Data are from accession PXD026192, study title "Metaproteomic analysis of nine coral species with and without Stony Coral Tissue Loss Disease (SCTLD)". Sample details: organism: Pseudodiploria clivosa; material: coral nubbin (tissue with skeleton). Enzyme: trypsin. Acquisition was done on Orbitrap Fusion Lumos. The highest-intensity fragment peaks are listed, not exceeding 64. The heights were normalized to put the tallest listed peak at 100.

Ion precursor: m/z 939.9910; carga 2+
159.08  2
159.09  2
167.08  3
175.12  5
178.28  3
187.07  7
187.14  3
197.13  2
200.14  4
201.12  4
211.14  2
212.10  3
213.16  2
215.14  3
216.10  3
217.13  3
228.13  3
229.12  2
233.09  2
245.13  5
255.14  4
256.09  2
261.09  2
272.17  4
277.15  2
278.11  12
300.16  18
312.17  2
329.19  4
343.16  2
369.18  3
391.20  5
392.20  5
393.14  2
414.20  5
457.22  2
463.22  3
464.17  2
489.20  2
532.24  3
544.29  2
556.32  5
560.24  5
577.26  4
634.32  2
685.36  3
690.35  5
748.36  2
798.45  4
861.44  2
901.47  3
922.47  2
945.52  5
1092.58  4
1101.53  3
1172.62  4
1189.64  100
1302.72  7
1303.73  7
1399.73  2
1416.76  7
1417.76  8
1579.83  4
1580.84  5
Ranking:
#1 N[Deamidated]ALYNIPFFLENLGPR, probability 0.98
Mods: deamidation on N1 | Precursor mass error: -0.1 ppm | Backbone bonds with an ion: 12 of 15 | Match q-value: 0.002
Peak annotations:
159.08  a2
175.12  y1
187.07  b2
200.14  internal NI-CO
211.14  internal IP
217.13  internal PF-CO
228.13  internal NI
245.13  internal PF
277.15  internal LY
278.11  internal YN
300.16  b3
312.17  y3-NH3
329.19  y3
391.20  internal LYN
392.20  internal PFF
414.20  internal ENLG
463.22  b4
556.32  y5
560.24  b5-NH3
577.26  b5
634.32  internal PFFLE
685.36  y6
690.35  b6
748.36  internal PFFLEN
798.45  y7
945.52  y8
1092.58  y9
1172.62  y10-NH3
1189.64  y10
1302.72  y11
1303.73  y11 13C
1399.73  y12-NH3
1416.76  y12
1417.76  y12 13C
1579.83  y13
1580.84  y13 13C